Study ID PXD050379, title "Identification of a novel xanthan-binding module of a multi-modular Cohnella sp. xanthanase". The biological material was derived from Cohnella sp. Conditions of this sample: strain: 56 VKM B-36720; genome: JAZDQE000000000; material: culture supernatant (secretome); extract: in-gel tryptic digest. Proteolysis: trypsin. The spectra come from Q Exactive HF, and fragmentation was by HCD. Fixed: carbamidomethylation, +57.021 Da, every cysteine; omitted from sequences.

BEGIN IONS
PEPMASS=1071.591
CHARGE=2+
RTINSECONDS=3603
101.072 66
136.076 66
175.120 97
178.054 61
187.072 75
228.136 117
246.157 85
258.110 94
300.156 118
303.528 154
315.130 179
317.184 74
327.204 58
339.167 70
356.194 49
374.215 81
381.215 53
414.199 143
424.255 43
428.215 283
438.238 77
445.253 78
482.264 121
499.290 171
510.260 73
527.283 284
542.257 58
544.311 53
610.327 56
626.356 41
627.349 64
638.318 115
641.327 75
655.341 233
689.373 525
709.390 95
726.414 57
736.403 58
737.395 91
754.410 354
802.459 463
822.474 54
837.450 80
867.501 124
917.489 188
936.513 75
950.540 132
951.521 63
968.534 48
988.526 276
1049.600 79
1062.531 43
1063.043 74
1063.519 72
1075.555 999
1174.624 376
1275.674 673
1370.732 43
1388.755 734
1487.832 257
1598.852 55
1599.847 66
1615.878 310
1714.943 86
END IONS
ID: LGEQVQVLTVSADLPFAQAR
Estimated confidence: very strong
Lower-ranked matches: none close
Calculated mass: 2141.1481 Da | Intensity explained: 84% | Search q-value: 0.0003
Matched peaks: 101.07 Imm-Q, 175.12 y1, 187.07 internal GE, 228.14 internal QV, 246.16 y2, 258.11 internal EQ, 300.16 b3, 315.13 internal GEQ, 327.20 internal VQV, 356.19 internal QVQ, 374.22 y3, 414.20 internal GEQV, 428.22 b4, 445.25 y4, 499.29 a5, 510.26 b5-NH3, 527.28 b5, 627.35 a6, 638.32 b6-NH3, 655.34 b6, 689.37 y6, 726.41 a7, 736.40 b7-H2O, 754.41 b7, 802.46 y7, 867.50 b8, 917.49 y8, 950.54 b9-H2O, 951.52 b9-NH3, 968.53 b9, 988.53 y9, 1049.60 b10-H2O, 1075.56 y10, 1174.62 y11, 1275.67 y12, 1388.76 y13, 1487.83 y14, 1598.85 y15-NH3, 1599.85 y15-NH3 13C, 1615.88 y15, 1714.94 y16